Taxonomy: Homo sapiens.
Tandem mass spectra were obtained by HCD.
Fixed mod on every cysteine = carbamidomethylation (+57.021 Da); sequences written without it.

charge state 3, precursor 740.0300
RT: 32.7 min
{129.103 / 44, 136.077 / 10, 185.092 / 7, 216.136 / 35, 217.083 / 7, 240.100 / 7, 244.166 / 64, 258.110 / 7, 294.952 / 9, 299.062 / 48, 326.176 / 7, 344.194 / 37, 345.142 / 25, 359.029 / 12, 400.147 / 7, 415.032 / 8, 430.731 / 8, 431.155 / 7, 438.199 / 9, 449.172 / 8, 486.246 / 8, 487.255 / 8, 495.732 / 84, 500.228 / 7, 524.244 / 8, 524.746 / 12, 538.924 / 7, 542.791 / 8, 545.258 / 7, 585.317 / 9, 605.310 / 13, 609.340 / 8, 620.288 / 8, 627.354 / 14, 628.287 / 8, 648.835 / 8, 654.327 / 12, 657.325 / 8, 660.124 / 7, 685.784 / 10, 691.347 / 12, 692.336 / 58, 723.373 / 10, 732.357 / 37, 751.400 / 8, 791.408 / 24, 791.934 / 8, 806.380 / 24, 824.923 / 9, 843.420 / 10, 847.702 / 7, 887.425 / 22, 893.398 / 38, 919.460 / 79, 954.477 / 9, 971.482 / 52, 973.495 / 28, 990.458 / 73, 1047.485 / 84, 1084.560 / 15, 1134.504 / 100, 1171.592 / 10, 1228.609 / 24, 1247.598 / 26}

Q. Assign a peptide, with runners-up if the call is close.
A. SKQPSVSEQLSGPSDSSSWPK
Confidence: 99%

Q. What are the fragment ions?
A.
- y1-H2O, 129.103
- internal PS, 185.092
- b2, 216.136
- internal SE, 217.083
- internal EQ-H2O, 240.100
- y2, 244.166
- internal EQ, 258.110
- b3, 344.194
- internal SEQ, 345.142
- y8-H2O 2+, 438.199
- b9 2+, 486.246
- y9 2+, 495.732
- y10 2+, 524.244
- b10 2+, 542.791
- b6-H2O, 609.340
- b6, 627.354
- b13-H2O 2+, 654.327
- y6, 691.347
- y7, 806.380
- b8, 843.420
- y8, 893.398
- b9, 971.482
- y9, 990.458
- y10, 1047.485
- b10, 1084.560
- y11, 1134.504
- b11, 1171.592
- b12, 1228.609
- y12, 1247.598

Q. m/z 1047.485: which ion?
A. m/z 1047.485 is y10: the last 10 residues (GPSDSSSWPK), charge 1+.

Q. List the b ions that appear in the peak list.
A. b2, b3, b6, b8, b9, b10, b11 and b12.

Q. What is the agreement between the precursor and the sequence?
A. Theoretical m/z = 740.0256, thus error = +6.0 ppm.

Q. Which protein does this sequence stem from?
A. Little elongation complex subunit 2 (ICE2, Q659A1), residues 674 to 694.